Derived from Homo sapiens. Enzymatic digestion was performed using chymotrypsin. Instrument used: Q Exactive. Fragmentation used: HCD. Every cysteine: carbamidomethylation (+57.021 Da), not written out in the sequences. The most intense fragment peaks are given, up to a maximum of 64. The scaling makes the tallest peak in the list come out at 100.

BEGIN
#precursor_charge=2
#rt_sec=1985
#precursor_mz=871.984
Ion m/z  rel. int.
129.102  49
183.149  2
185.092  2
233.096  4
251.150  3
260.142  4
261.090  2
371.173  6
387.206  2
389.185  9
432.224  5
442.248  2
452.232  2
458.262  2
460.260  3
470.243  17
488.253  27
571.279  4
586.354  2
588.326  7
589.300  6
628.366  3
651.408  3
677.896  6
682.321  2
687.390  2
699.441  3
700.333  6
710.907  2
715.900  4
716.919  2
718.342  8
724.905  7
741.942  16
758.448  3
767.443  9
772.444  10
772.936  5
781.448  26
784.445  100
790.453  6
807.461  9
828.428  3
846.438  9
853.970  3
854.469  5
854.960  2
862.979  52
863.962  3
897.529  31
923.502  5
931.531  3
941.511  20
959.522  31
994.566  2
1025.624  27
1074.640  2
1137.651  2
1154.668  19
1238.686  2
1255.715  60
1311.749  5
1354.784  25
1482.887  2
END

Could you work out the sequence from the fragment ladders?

The precursor is at m/z 871.984, its charge is 2+, and its neutral mass is 1741.953 Da.

y ladder (C-terminus first), start = water + proton (19.018):
y? 432.224: +413.206 = unidentified residues
y? 588.326: +156.102 = R
y? 687.390: +99.064 = V
y? 784.445: +97.055 = P
y? 897.529: +113.084 = L/I
y? 1025.624: +128.095 = K
y? 1154.668: +129.044 = E
y? 1255.715: +101.047 = T
y? 1354.784: +99.069 = V
y? 1482.887: +128.103 = K
From the last y ion to the intact peptide (MH+): 260.07 = a gap consistent with E + M

b ladder from the N-terminus, baseline proton = 1.007:
b2 261.090: +260.083 = a gap consistent with E + M
b3 389.185: +128.095 = K
b4 488.253: +99.068 = V
b5 589.300: +101.047 = T
b6 718.342: +129.042 = E
b7 846.438: +128.096 = K
b8 959.522: +113.084 = L/I
b? 1311.749: +352.227 = unidentified residues
Last b -> MH+ - H2O (whole peptide): 413.20 = unidentified residues

Partial sequence: <260.083>KVTEKLPVR<413.206>. Each L may be isoleucine.

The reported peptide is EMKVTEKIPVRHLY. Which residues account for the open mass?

EM accounts for the 260.083 gap (calc. 260.083).
HLY accounts for the 413.206 gap (calc. 413.206).
Whole peptide: calculated 1741.955 Da, measured 1741.953.

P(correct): 99%
Ion assignments: a2 233.096, int. HL 251.150, int. MK 260.142, b2 261.090, b3-H2O 371.173, b3 389.185, y3 432.224, int. KVTE 458.262, a4 460.260, b4-H2O 470.243, b4 488.253, y4 588.326, b5 589.300, y10 2+ 628.366, y11 2+ 677.896, y5 687.390, b6-H2O 700.333, b12-H2O 2+ 715.900, b6 718.342, b12 2+ 724.905, y12 2+ 741.942, b13-H2O 2+ 772.444, b13-NH3 2+ 772.936, b13 2+ 781.448, y6 784.445, y13 2+ 807.461, b7-H2O 828.428, b7 846.438, p-H2O 2+ 862.979, y7 897.529, a8 931.531, b8-H2O 941.511, b8 959.522, y8 1025.624, y9 1154.668, y10-NH3 1238.686, y10 1255.715, b11 1311.749, y11 1354.784, y12 1482.887